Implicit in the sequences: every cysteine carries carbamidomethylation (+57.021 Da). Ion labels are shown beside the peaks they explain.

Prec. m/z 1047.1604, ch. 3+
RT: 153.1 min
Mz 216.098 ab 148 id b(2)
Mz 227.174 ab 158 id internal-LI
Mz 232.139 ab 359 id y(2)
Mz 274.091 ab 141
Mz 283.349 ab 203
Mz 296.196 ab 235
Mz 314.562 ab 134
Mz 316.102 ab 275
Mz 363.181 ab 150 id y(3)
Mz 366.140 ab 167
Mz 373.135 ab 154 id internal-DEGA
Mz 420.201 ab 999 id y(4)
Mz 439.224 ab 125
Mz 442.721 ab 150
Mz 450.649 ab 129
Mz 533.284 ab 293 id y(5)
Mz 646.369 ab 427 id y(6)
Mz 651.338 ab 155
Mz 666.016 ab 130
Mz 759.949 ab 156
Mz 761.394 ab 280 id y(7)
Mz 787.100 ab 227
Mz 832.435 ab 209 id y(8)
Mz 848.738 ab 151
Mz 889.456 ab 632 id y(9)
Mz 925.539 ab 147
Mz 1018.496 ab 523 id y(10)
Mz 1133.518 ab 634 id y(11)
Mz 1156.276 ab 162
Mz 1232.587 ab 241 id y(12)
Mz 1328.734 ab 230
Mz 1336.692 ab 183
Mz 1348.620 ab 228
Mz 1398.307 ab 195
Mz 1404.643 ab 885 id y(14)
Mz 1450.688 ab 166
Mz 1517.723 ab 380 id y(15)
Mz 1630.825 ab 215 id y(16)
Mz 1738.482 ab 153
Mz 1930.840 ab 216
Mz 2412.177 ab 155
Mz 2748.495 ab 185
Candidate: NTDSLFEELSSAGTGLIGDVDEGADLLGMGR, very high
Elemental formula: C131H211N35O52S
Error: -2.2 ppm
Bonds covered: 15 of 30
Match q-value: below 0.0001
Protein match: C-Jun-amino-terminal kinase-interacting protein 4 (spag9a, A0A8C4P0T2)
Location: 335-365
Order not fixed by the main ion series: N1-T2, D3-G15, G18-D19, G30-R31

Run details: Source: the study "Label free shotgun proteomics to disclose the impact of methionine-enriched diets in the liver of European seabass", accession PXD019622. Sample source (organism): Dicentrarchus labrax. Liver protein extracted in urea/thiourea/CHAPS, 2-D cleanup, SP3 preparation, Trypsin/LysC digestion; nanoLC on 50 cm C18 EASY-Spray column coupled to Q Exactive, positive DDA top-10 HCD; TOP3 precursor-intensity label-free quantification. The peptides come from proteins digested with trypsin. Recorded on Q Exactive.